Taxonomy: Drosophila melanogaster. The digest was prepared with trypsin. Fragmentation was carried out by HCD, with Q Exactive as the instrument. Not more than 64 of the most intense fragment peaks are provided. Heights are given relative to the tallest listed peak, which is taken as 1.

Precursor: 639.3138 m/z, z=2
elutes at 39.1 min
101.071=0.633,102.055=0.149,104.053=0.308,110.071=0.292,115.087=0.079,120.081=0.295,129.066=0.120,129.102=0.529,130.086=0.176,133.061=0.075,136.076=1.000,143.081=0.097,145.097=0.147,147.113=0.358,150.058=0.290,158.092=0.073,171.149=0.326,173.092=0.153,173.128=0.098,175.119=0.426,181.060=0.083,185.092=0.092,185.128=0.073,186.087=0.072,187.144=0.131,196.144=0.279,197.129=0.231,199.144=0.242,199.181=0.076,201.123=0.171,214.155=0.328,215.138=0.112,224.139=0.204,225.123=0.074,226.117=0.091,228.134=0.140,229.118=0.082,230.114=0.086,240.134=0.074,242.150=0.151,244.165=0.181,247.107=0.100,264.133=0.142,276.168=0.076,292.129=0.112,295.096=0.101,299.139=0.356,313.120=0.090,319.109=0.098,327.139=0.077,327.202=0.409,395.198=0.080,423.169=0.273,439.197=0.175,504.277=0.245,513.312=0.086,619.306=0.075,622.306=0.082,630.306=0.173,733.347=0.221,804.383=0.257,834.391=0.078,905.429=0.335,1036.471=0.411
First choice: QLMTANDSLER (99%)
Formula: C51H88N16O20S; Precursor mass error: +3.8 ppm; Matched intensity: 32%; Cleavages seen: 7 of 10; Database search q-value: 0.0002; Order taken from the database: Q1-L2, S8-E10
Assigned peaks:
a1: 101.071
E immonium: 102.055
M immonium: 104.053
y1-NH3: 158.092
y1: 175.119
a2: 214.155
b2-H2O: 224.139
b2-NH3: 225.123
b2: 242.150
y4: 504.277
y5: 619.306
p-H2O^2: 630.306
y6: 733.347
y7: 804.383
y8: 905.429
y9: 1036.471